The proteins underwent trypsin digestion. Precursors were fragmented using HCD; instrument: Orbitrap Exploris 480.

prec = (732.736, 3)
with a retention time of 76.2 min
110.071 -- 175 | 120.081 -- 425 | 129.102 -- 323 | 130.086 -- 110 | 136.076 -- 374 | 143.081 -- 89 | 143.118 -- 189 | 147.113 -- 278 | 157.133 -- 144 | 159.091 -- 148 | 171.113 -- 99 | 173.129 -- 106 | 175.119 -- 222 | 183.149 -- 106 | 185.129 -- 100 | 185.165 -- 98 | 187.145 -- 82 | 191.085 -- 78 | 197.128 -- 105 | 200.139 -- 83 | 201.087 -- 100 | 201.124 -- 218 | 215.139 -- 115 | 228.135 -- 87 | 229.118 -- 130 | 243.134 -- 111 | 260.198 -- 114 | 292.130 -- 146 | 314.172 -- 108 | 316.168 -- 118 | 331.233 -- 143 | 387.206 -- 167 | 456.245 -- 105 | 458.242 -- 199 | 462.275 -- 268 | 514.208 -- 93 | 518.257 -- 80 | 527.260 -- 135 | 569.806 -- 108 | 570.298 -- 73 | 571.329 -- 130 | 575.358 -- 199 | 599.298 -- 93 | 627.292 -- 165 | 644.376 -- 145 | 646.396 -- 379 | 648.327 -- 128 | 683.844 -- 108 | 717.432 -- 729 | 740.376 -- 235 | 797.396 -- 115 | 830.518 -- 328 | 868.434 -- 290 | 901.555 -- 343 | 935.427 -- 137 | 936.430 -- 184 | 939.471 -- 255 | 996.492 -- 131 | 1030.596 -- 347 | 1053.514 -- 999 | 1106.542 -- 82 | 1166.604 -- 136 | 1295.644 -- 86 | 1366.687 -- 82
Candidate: SMTGHLLGAAGGIEAIAAIMAIK (0.99)
Molecular formula: C96H166N26O28S2
Monoisotopic mass: 2195.1806 Da
Cleavages seen: 18 of 22
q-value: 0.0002
Observed mass: 2195.186 Da
Order not fixed by the main ion series: S1-H5
Fragment annotation:
ion	m/z
y1	147.11
y2	260.20
y3	331.23
y4	462.28
y5	575.36
y6	646.40
y7	717.43
y8	830.52
y9	901.56
y10	1030.60
b5	514.21
b6	627.29
b7	740.38
b8	797.40
b9	868.43
b10	939.47
b11	996.49
b12	1053.51
b12²⁺	527.26
b13	1166.60
b14	1295.64
b14²⁺	648.33
b15	1366.69
b15²⁺	683.84
y1-H2O	129.10
y1-NH3	130.09
b12-H2O²⁺	518.26
a2	191.09
a3	292.13
a6	599.30
internal AA	143.08
internal LG-CO	143.12
internal AI-CO	157.13
internal LG	171.11
internal AI	185.13
internal EA	201.09
internal IE-CO	215.14
internal GGI	228.14
internal IE	243.13
internal IEA	314.17
internal AIM	316.17
internal AAIM	387.21
imm. H	110.07